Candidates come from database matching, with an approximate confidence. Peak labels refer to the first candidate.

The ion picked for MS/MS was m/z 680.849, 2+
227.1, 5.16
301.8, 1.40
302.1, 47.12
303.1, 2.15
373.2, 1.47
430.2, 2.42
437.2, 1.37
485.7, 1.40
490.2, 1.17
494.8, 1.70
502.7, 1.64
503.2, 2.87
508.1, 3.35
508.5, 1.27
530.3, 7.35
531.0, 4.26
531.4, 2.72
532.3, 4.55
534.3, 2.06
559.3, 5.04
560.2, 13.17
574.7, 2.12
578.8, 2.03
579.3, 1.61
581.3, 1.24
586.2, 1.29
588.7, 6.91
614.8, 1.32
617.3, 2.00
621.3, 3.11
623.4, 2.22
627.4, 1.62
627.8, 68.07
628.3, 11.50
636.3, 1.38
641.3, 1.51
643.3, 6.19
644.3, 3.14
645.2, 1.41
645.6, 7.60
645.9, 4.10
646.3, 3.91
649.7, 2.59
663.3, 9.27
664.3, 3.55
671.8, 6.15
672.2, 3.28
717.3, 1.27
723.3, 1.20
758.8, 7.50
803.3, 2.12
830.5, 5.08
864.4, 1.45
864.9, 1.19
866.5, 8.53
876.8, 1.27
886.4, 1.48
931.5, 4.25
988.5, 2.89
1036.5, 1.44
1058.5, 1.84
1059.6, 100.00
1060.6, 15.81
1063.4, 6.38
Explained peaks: y3 at 302.1 | y4 at 373.2 | y5 at 430.2 | b5 at 830.5 | b6 at 931.5 | b7 at 988.5 | b8 at 1059.6 | a3 at 560.2 | b8 isotope at 1060.6
Candidates, best first:
1. [+304.2071]-ADPELTGAPEG (prob. 0.99)
Molecular formula: C52[13C]7H94N12[15N]2O22
Calculated mass: 1359.6843 Da
Intensity explained: 44%
Bond coverage: 4 of 10
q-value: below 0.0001
Protein match: ANTAR domain-containing protein (KY5_4195c, A0A291QCM3)
Organism: Streptomyces formicae
Measured neutral mass: 1359.683 Da

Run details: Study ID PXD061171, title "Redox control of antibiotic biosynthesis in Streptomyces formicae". Taxonomy: Streptomyces formicae. Recorded for this sample: material: whole-cell biomass; medium: SFM agar; time: 5 days growth. The digestion used trypsin. Which instrument and fragmentation? Orbitrap Eclipse and CID. Expect fragment mass errors of up to 0.5 m/z.